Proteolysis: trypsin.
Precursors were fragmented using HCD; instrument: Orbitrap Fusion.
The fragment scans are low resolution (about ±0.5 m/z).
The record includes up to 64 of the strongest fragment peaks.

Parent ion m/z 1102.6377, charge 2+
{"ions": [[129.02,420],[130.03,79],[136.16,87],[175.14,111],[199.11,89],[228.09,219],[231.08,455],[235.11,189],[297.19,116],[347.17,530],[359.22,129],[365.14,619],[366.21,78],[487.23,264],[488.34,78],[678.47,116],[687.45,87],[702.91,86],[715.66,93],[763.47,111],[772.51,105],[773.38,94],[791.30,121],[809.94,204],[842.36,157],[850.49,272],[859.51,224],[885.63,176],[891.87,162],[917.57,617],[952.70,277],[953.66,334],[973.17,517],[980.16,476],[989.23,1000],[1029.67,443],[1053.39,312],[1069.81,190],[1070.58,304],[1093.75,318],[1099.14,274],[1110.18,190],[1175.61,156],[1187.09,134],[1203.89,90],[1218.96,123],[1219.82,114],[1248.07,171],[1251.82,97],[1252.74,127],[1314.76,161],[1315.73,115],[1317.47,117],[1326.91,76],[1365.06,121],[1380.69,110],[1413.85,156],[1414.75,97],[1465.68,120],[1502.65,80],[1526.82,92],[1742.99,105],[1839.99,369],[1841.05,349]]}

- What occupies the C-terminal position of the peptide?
  Residue: lysine (K).

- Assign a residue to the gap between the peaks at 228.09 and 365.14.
  Difference 137.05, in line with histidine (H) (residue mass 137.06).

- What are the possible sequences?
  VKHPSEIVNVGDEITVKVLK
Confidence: almost certain

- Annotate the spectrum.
  129.02 [y1-H2O]; 228.09 [b2]; 347.17 [b3-H2O]; 359.22 [y3]; 365.14 [b3]; 366.21 [b3 isotope]; 487.23 [y4]; 488.34 [y4 isotope]; 678.47 [b6]; 687.45 [y6]; 702.91 [b13^2+]; 763.47 [a7]; 791.30 [b7]; 809.94 [b15^2+]; 859.51 [b16^2+]; 973.17 [b18^2+]; 980.16 [y18-H2O^2+]; 989.23 [y18^2+]; 1029.67 [b19^2+]; 1053.39 [y19^2+]; 1093.75 [precursor-H2O^2+]; 1314.76 [y12]; 1315.73 [y12 isotope]; 1413.85 [y13]; 1414.75 [y13 isotope]; 1526.82 [y14]; 1742.99 [y16]; 1839.99 [y17]; 1841.05 [y17 isotope]